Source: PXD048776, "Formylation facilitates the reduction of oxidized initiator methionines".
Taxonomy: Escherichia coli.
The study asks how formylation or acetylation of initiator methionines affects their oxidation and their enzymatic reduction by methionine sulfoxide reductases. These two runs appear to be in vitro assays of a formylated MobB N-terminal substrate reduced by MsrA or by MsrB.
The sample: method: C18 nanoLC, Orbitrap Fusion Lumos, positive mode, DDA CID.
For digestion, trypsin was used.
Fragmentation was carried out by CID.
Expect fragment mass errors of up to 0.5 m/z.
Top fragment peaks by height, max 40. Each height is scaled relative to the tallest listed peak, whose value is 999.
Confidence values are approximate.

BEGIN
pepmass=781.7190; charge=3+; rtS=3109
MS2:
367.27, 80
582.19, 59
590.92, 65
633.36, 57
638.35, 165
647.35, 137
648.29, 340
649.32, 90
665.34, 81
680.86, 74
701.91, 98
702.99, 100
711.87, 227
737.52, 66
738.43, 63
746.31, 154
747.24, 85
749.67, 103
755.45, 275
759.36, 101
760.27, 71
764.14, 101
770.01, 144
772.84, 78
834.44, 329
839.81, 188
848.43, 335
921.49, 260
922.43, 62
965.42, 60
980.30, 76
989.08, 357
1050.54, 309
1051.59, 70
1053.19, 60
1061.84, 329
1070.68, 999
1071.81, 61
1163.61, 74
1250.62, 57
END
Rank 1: VESHLVEGNQSLESGEPLAYGK, probability 0.99
Modifications: none
Mass error: -1.6 ppm
Intensity explained: 72%
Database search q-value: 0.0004
Protein match: Phospho-2-dehydro-3-deoxyheptonate aldolase, Phe-sensitive (aroG, P0AB92)
Residues: 301-322
Organism: Escherichia coli
Observed mass: 2342.135 Da
Order taken from the database: V1-V6, E7-N9, G15-E16, P17-A19, G21-K22
Marked peaks:
367.27	y3
648.29	y6
834.44	y8
921.49	y9
1050.54	y10
1163.61	y11
1250.62	y12
665.34	b6
965.42	b9
590.92	b11²⁺
711.87	b13²⁺
755.45	b14²⁺
848.43	b16²⁺
989.08	b19²⁺
1070.68	b20²⁺
759.36	y7-H2O
680.86	y13-H2O²⁺
638.35	b12-H2O²⁺
702.99	b13-H2O²⁺
647.35	b12²⁺ or b6-H2O
649.32	y6 isotope
922.43	y9 isotope
1051.59	y10 isotope